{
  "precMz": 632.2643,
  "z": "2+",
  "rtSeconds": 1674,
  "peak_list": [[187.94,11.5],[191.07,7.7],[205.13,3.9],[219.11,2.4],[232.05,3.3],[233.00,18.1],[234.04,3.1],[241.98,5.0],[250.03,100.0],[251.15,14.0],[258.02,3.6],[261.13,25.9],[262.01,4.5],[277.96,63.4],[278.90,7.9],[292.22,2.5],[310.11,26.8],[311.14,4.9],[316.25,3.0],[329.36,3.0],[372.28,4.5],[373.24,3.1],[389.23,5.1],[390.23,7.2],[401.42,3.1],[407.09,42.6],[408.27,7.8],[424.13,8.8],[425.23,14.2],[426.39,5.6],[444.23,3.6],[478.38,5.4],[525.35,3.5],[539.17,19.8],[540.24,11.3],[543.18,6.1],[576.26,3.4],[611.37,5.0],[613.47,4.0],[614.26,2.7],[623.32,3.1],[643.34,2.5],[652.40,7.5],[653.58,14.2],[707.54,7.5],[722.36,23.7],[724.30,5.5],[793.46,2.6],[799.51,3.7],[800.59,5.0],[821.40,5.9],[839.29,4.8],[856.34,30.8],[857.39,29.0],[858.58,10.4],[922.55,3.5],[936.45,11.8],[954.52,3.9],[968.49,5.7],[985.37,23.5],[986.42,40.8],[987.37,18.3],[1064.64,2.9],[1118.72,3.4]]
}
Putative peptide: NYEGM(ox)IDN(deam)YK
Reliability: firm
Runners-up: none found
Elemental formula: C54H78N12O21S
Monoisotopic mass: 1262.5125 Da
Explained intensity: 59%
Bonds covered: 5 of 9
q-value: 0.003
From protein: Outer dense fiber protein 2 (Odf2, A3KGV1)
Location: 538-547
Precursor neutral mass: 1262.514 Da
Fragment assignments: 250.03 a2, 277.96 b2, 407.09 b3, 986.42 y8, 857.39 y7, 310.11 y2, 261.13 b2-NH3, 987.37 y8+i, 425.23 y3, 936.45 b8-H2O, 540.24 y4, 858.58 y7+i, 390.23 b3-NH3, 821.40 b7-H2O, 968.49 y8-H2O, 426.39 y3+i, 724.30 b6, 389.23 b3-H2O, 839.29 b7, 623.32 precursor-H2O^2, 292.22 y2-H2O

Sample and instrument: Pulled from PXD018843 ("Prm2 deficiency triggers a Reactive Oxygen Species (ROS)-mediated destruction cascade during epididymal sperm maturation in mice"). The biological material was derived from Mus musculus. The peptides come from proteins digested with trypsin. Instrument: LTQ Orbitrap Elite (fragmentation by CID). Fragments were measured at unit resolution, so match them within 0.5 m/z.